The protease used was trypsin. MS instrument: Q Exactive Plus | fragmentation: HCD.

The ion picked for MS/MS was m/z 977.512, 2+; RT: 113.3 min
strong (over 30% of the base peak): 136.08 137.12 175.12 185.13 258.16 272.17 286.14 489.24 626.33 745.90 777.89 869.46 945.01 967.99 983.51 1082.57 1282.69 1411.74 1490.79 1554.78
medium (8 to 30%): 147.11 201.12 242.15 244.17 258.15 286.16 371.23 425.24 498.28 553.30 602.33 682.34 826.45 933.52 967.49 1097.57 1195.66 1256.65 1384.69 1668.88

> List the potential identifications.
WVSGLESIVNGSVQTNQK[+8.0142]
ID confidence: very high

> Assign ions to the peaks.
498.28 (y4), 626.33 (y5 +Q), 869.46 (y8 +GSV), 983.51 (y9 +N), 1082.57 (y10 +V), 1195.66 (y11 +I), 1282.69 (y12 +S), 1411.74 (y13 +E), 1668.88 (y16 +SGL), 286.16 (b2 +WV), 137.12 (y1-H2O), 258.16 (a2), 258.15 (internal-SGL)

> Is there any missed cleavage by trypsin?
Missed sites: 0.